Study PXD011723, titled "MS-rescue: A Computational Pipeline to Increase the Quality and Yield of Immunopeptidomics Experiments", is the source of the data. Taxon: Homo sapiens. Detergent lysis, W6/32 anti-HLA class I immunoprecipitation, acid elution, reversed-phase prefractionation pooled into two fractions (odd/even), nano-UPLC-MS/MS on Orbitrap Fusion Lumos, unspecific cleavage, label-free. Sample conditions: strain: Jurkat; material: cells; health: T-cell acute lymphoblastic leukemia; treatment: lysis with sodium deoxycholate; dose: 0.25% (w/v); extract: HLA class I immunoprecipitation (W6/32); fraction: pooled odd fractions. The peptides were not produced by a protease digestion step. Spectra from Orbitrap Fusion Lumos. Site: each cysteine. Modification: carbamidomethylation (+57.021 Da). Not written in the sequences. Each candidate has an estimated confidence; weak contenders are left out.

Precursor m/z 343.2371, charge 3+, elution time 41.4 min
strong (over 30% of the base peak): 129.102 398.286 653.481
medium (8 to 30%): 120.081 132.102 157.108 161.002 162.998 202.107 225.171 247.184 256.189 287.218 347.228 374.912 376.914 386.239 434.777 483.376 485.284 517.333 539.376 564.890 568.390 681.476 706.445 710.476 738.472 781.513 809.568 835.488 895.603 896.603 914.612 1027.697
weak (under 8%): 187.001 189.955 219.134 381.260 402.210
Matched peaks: 132.102 (y1 +L), 219.134 (y2 +S), 347.228 (y3 +K), 517.333 (y5 +GL), 398.286 (b3 +RIK), 256.189 (b4^2 +L), 568.390 (b5 +G), 681.476 (b6 +L), 809.568 (b7 +K), 896.603 (b8 +S), 381.260 (b3-NH3), 247.184 (b4-H2O^2), 653.481 (a6), 1027.697 (p), 386.239 (int. GLKS)
Possible identities:
1. RIKLGLKSL: 0.50
2. RIKLGIKSL: 0.50
Neutral mass: 1026.689 Da